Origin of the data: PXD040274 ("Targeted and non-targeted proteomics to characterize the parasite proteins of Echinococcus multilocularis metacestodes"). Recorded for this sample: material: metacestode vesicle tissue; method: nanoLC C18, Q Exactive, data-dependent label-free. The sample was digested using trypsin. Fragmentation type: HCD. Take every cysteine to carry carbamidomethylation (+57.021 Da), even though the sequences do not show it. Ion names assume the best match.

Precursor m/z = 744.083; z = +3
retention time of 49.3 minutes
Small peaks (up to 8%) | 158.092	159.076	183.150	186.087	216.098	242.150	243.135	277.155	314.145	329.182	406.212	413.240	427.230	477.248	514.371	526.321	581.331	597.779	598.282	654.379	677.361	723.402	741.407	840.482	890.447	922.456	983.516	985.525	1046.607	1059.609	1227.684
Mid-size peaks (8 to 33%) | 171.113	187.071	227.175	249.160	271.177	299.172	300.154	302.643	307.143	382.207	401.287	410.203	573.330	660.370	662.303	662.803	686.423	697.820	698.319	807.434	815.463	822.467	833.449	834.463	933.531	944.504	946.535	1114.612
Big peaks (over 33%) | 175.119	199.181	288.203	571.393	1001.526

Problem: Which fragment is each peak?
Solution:
175.119,y1
288.203,y2
401.287,y3
514.371,y4
571.393,y5
686.423,y6
815.463,y7
944.504,y8
1001.526,y9
1114.612,y10
1227.684,y11
227.175,b2
413.240,b4
526.321,b5
654.379,b6
741.407,b7
840.482,b8
158.092,y1-NH3
271.177,y2-NH3
983.516,y9-H2O
723.402,b7-H2O
822.467,b8-H2O
199.181,a2
159.076,internal EG-CO
171.113,internal GI
187.071,internal EG
216.098,internal QS
242.150,internal IQ
243.135,internal LE
249.160,internal YI-CO
277.155,internal YI
299.172,internal GIQ
300.154,internal LEG
329.182,internal IQS

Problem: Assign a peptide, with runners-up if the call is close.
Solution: LLEGIQSVYILGEEDGLIIR (secure)

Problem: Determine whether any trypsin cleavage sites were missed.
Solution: Count: 0.